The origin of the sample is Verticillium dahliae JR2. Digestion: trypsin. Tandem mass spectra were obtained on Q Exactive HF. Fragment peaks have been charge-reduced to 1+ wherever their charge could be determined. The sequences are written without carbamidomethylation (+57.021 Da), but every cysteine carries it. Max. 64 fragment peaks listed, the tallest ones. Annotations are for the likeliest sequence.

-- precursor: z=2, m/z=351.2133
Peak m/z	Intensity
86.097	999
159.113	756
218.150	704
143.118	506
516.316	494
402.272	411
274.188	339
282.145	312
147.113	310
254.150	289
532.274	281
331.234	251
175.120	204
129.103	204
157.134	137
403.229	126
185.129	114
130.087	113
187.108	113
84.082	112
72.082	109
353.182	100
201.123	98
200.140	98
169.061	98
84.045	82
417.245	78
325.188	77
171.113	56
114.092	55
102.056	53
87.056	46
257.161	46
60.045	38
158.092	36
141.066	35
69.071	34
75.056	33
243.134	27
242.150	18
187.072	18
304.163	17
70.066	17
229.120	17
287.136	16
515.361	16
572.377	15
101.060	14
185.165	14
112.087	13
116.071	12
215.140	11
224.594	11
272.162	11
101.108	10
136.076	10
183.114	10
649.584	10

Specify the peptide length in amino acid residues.
7 residues long.

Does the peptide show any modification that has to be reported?
No modification to report.

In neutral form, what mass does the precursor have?
700.412 Da; that is (m/z − 1.00728) times 2.

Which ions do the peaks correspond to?
  84.045 imm E-H2O
  84.082 imm K-NH3
  86.097 imm L/I
  101.108 imm K
  102.056 a1
  129.103 y1-H2O
  130.087 y1-NH3
  143.118 internal GI-CO
  147.113 y1
  157.134 internal IA-CO
  169.061 b2-H2O
  171.113 internal GI
  185.129 internal IA
  187.072 b2
  200.140 y2-H2O
  201.123 y2-NH3
  218.150 y2
  242.150 internal GIA
  272.162 a3
  282.145 b3-H2O
  331.234 y3
  353.182 b4-H2O
  402.272 y4
  515.361 y5
  572.377 y6

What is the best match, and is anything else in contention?
EGIAIAK (99%)

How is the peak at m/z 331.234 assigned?
Assignment for m/z 331.234: y3, i.e. the last 3 residues (IAK), charge 1+.

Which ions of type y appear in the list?
y1, y2, y3, y4, y5 and y6.